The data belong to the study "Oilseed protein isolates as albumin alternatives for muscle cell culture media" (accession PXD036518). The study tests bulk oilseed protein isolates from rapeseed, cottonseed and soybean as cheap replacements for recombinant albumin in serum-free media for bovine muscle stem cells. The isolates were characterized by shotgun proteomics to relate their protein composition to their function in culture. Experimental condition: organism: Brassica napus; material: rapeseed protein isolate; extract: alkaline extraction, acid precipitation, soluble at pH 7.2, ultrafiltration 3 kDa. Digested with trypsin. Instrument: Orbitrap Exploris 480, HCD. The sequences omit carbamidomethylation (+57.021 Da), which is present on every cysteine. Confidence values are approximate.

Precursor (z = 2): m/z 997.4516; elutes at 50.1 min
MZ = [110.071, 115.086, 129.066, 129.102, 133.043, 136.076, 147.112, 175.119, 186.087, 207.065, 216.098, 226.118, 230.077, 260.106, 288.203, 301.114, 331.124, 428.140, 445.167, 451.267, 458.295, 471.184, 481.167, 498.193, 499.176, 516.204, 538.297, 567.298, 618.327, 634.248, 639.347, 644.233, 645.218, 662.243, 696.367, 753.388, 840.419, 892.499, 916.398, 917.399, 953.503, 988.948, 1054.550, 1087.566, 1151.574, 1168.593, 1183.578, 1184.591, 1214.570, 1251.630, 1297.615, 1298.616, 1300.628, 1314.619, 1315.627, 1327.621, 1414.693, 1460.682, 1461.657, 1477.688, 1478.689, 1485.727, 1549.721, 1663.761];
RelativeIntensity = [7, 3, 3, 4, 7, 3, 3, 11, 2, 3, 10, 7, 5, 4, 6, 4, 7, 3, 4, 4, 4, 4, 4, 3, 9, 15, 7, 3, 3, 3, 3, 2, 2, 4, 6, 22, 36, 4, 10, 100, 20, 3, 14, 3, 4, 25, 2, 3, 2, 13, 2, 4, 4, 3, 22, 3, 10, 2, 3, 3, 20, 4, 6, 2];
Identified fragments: y1 (175.119), y2 (288.203), y3 (451.267), y4 (538.297), y5 (639.347), y6 (696.367), y7 (753.388), y8 (840.419), y9 (953.503), y10 (1054.550), y11 (1168.593), y12 (1315.627), y13 (1478.689), y14 (1549.721), y15 (1663.761), b2 (216.098), b3 (331.124), b4 (445.167), b5 (516.204), y11-NH3 (1151.574), y12-CH4SO (1251.630), y12-H2O (1297.615), y13-CH4SO (1414.693), y13-H2O (1460.682), y13-NH3 (1461.657), y14-CH4SO (1485.727), b4-NH3 (428.140), b5-H2O (498.193), b5-NH3 (499.176), b6-NH3 (662.243), internal-NA (186.087), internal-ND (230.077), internal-DNA (301.114), immonium Y (136.076), y12-H2O+i (1298.616)
Candidates, best first:
  TNDNAYM(ox)NTLSGGTSYLR | almost certain
Theoretical neutral mass: 1992.8847 Da
Mass error: +2.0 ppm
Share of listed intensity explained: 61%
Stretches of unproven order: T1-N2